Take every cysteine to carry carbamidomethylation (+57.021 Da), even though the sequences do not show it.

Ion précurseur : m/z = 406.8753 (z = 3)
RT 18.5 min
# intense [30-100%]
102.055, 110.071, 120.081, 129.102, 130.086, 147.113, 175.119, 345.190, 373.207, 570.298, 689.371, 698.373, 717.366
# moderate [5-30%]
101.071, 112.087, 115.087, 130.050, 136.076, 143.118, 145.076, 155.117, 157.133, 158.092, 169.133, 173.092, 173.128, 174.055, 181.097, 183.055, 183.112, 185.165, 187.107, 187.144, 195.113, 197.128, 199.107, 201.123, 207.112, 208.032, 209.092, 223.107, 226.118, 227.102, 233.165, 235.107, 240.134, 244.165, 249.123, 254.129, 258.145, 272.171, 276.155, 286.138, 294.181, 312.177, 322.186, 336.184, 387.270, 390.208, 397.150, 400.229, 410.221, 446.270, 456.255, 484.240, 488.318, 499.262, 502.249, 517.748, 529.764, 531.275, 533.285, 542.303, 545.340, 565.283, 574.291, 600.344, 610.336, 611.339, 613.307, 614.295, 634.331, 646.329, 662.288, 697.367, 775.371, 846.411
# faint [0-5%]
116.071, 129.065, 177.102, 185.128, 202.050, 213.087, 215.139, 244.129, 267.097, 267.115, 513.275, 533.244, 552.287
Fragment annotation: y1 +K at 147.113; y2 +E at 276.155; y3 +P at 373.207; y3^2 at 187.107; y4 +E at 502.249; y9^2 at 517.748; y10^2 +L at 574.291; b2 +AL at 185.128; b4 +RD at 456.255; b5 +G at 513.275; b6 +G at 570.298; b7 +F at 717.366; b8 +E at 846.411; y1-H2O at 129.102; y1-NH3 at 130.086; y2-H2O at 258.145; y4-H2O at 484.240; y10-H2O^2 at 565.283; b6-H2O at 552.287; a2 at 157.133; a6 at 542.303; a7 at 689.371; imm E at 102.055; imm R-NH3 at 112.087; imm F at 120.081
Possible peptides: {"ALRDGGFEPEK": "confident"}
Molecular formula: C53H83N15O18; Monoisotopic mass: 1217.6041 Da; Error: +0.0 ppm; Bonds covered: 9 of 10; Organism: Homo sapiens; Order taken from the database: R3-D4

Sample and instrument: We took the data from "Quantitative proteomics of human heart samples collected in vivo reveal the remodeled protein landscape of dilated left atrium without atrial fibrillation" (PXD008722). Sample organism: Homo sapiens. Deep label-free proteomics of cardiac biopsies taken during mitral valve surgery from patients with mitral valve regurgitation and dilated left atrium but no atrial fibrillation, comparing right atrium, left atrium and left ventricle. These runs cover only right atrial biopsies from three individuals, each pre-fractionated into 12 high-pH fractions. Sample conditions: material: right atrium biopsy; clinical group: mitral valve regurgitation; fraction: 2. Digested with trypsin. Instrument used: Q Exactive. Fragmentation used: HCD.